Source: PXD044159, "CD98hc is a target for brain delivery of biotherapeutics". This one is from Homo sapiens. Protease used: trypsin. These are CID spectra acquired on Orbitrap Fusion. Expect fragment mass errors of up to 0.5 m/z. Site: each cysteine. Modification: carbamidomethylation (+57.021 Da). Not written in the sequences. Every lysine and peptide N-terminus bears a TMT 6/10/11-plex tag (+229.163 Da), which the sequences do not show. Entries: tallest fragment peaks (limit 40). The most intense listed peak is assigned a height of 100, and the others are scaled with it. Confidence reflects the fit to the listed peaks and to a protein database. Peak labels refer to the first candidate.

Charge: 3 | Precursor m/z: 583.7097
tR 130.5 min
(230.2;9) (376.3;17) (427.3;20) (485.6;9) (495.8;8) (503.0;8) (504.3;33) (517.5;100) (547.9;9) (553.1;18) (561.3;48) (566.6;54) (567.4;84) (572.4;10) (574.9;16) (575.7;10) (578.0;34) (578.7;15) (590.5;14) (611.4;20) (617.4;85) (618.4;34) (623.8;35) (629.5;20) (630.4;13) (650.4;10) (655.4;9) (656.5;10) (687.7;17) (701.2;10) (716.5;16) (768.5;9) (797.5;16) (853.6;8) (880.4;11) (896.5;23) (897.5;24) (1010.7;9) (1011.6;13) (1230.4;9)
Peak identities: {"y1": 376.3, "y2": 504.3, "y3": 617.4, "y4": 716.5, "y5": 853.6, "y5^2+": 427.3, "y7^2+": 547.9, "b4": 655.4, "b5": 768.5, "b6": 896.5, "b7^2+": 517.5, "b8^2+": 566.6, "b9^2+": 623.8, "b10^2+": 687.7, "parent-H2O^3+": 578.0, "y3 M+1": 618.4}
Leading candidate: IQLALQHVLQK
Confidence in the match: 0.99
Chemical formula: C75[13C]8H143N19[15N]2O19; Error: -0.3 ppm; Intensity explained: 55%; Backbone bonds with an ion: 7 of 10; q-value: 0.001; From protein: Nuclear receptor ROR-alpha (RORA, P35398); Position in protein: 449-459; Residues whose order the peaks leave open: I1-A4